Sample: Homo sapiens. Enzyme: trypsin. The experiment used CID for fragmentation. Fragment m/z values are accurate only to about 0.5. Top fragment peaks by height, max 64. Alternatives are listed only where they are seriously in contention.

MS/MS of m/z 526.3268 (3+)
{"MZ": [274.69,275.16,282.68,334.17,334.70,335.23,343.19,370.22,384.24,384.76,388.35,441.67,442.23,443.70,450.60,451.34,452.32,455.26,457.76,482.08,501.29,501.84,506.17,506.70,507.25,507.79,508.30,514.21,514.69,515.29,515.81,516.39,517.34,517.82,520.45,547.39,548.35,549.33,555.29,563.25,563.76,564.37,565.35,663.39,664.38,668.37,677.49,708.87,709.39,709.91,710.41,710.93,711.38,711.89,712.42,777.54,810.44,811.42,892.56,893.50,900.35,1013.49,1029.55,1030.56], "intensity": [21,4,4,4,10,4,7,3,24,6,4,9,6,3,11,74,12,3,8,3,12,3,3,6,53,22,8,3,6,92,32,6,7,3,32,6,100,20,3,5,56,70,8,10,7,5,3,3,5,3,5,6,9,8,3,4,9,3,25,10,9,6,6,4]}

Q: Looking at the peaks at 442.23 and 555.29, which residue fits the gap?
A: The observed gap, 113.06, agrees with the residue mass of leucine or isoleucine (L/I), 113.08.

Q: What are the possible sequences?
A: {"(tmtpro)-HILVFDPK(tmtpro)": "99%"}

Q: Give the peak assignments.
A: y2++ 274.69 | b3++ 334.70 | b4++ 384.24 | b1+ 442.23 | y1+ 451.34 | y1+ iso1 452.32 | y5++ 455.26 | b5++ 457.76 | b6++ 515.29 | precursor-H2O+++ 520.45 | y2+ 548.35 | y2+ iso1 549.33 | b2+ 555.29 | b7++ 563.76 | y3+ 663.39 | b3+ 668.37 | y4+ 810.44 | y4+ iso1 811.42 | y5-NH3+ 892.56 | y5-NH3+ iso1 893.50 | b6+ 1029.55 | b6+ iso1 1030.56

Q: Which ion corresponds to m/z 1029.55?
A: What appears at m/z 1029.55 is b6+, namely the first 6 residues (HILVFD), charge 1+.

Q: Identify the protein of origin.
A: Kinesin-like protein KIF18A (KIF18A, Q8NI77), residues 40 to 47.

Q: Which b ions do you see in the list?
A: b1, b2, b3, b4, b5, b6 and b7.